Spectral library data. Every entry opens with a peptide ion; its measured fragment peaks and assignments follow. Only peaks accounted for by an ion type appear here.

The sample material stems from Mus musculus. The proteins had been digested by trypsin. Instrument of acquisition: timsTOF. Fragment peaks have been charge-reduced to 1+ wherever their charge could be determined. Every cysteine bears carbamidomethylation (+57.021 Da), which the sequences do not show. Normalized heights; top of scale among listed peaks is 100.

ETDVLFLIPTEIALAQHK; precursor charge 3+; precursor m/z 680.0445
147.113	7% y_1
213.087	8% b_2-H2O
231.098	5% b_2
266.160	4% y_2-H2O
284.171	5% y_2
310.139	5% int(PTE-H2O)
328.114	10% b_3-H2O
328.150	6% int(PTE)
346.124	9% b_3
374.245	19% int(LFL)
427.183	11% b_4-H2O
483.269	7% y_4
512.274	4% int(PTEIA)
540.266	4% b_5-H2O
596.351	7% y_5
667.391	15% y_6
780.468	5% y_7
909.518	6% y_8
1010.566	4% y_9
1089.602	7% y_10-H2O
1107.617	100% y_10
1220.702	10% y_11
Conf.: almost certain